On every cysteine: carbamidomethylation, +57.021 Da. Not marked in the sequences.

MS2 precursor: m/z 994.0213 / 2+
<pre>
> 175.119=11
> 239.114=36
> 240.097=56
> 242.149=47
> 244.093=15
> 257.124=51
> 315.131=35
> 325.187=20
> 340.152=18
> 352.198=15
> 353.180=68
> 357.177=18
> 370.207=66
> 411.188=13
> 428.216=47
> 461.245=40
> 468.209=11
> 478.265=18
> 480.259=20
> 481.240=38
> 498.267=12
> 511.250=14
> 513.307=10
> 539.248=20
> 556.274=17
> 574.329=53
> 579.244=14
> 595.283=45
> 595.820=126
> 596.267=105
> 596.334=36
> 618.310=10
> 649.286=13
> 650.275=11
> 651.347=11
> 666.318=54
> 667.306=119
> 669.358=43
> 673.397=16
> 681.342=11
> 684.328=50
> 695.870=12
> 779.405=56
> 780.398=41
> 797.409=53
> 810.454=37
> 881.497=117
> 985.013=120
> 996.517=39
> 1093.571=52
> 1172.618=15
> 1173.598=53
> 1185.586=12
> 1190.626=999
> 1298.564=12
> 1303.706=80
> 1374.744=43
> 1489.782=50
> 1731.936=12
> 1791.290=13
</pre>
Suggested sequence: QQLQDALPPDAHVLASQR [confident, 99%]
Formula: C85H139N27O28 | Species: Homo sapiens | Neutral mass: 1986.028 Da
Peak annotations:
- 175.12: y_1+
- 461.25: y_4+
- 574.33: y_5+
- 673.40: y_6+
- 810.45: y_7+
- 881.50: y_8+
- 996.52: y_9+
- 1093.57: y_10+
- 1190.63: y_11+
- 595.82: y_11++
- 1303.71: y_12+
- 1374.74: y_13+
- 1489.78: y_14+
- 257.12: b_2+
- 370.21: b_3+
- 498.27: b_4+
- 684.33: b_6+
- 797.41: b_7+
- 1172.62: y_11-H2O+
- 1173.60: y_11-NH3+
- 239.11: b_2-H2O+
- 240.10: b_2-NH3+
- 352.20: b_3-H2O+
- 353.18: b_3-NH3+
- 480.26: b_4-H2O+
- 481.24: b_4-NH3+
- 595.28: b_5-H2O+
- 596.27: b_5-NH3+
- 666.32: b_6-H2O+
- 667.31: b_6-NH3+
- 779.41: b_7-H2O+
- 985.01: p-H2O++
- 242.15: internal QL
- 244.09: internal QD
- 315.13: internal QDA
- 357.18: internal LQD
- 428.22: internal LQDA

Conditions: Species: Homo sapiens. The peptides result from digestion with trypsin. Method used for fragmentation: HCD.